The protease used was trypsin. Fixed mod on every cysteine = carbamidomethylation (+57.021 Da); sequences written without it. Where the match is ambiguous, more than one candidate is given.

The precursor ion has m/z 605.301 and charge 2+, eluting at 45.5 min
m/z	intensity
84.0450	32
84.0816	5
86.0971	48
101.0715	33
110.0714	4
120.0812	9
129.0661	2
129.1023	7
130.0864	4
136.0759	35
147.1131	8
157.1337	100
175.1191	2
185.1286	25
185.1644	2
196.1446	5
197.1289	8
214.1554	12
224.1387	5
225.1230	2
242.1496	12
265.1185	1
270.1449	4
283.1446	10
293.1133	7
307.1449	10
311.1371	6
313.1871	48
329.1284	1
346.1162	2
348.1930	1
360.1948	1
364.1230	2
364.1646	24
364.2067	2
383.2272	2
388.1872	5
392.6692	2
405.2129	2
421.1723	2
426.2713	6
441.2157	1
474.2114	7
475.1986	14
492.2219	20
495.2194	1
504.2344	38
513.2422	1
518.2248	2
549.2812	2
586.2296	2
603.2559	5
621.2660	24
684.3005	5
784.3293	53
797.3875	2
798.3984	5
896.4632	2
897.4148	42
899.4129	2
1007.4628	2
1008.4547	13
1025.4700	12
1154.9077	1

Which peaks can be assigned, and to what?
84.0450 -> E-18 immonium | 84.0816 -> K-17 immonium | 86.0971 -> L/I immonium | 101.0715 -> Q immonium | 129.1023 -> y1-18 | 130.0864 -> y1-17 | 136.0759 -> Y immonium | 147.1131 -> y1 | 157.1337 -> a2 | 185.1286 -> b2 | 214.1554 -> int. IQ-28 | 242.1496 -> int. IQ | 265.1185 -> int. YE-28 | 293.1133 -> int. YE | 307.1449 -> y2 | 311.1371 -> y5(2+) | 313.1871 -> b3 | 346.1162 -> int. QGC | 364.1646 -> y3 | 392.6692 -> y6(2+) | 405.2129 -> int. QLY | 421.1723 -> int. YEQ | 426.2713 -> b4 | 474.2114 -> y4-18 | 475.1986 -> y4-17 | 492.2219 -> y4 | 504.2344 -> y8-18(2+) | 513.2422 -> y8(2+) | 603.2559 -> y5-18 | 621.2660 -> y5 | 784.3293 -> y6 | 897.4148 -> y7 | 1007.4628 -> y8-18 | 1008.4547 -> y8-17 | 1025.4700 -> y8

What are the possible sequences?
* AIQLYEQGCK	99%

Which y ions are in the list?
y1, y2, y3, y4, y5, y6, y7 and y8.

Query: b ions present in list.
b2, b3 and b4.

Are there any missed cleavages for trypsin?
There are none.